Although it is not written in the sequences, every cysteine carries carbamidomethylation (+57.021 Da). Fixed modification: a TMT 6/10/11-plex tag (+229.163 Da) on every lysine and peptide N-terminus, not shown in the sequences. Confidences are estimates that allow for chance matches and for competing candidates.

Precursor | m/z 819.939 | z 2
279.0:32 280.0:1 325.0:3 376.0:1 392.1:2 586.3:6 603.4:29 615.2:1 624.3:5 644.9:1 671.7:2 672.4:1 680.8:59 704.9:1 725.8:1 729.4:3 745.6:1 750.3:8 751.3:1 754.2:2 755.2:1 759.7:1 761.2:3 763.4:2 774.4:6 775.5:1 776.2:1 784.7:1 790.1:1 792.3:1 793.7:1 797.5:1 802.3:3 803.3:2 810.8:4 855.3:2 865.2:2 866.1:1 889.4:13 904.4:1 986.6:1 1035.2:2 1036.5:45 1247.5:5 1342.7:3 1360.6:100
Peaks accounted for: y2+ at 279.0, y3+ at 392.1, b3-H2O+ at 586.3, y5+ at 603.4, y6+ at 750.3, y6+ M+1 at 751.3, b5+ at 774.4, b5+ M+1 at 775.5, parent-H2O++ at 810.8, y7+ at 865.2, y7+ M+1 at 866.1, b6+ at 889.4, b7+ at 1036.5, b9+ at 1247.5, b10-H2O+ at 1342.7, b10+ at 1360.6
Proposed peptides: {"FNLGLDFPNLPY": "99%"}
Mods: only the fixed ones; Chemical formula: C77[13C]4H116N15[15N]O20; Calculated monoisotopic mass: 1637.8656 Da; Share of listed intensity explained: 70%; Bond coverage: 5 of 11; Measured neutral mass: 1637.863 Da; Stretches of unproven order: F1-L5, P8-N9, P11-Y12

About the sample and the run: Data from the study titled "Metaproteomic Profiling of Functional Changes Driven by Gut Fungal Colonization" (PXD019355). The sample material stems from Mus musculus. Conditions of this sample: material: jejunal tissue. Digestion enzyme: trypsin. MS2 spectra: CID, acquired on Orbitrap Fusion Lumos. MS2 resolution: low (0.5 m/z tolerance).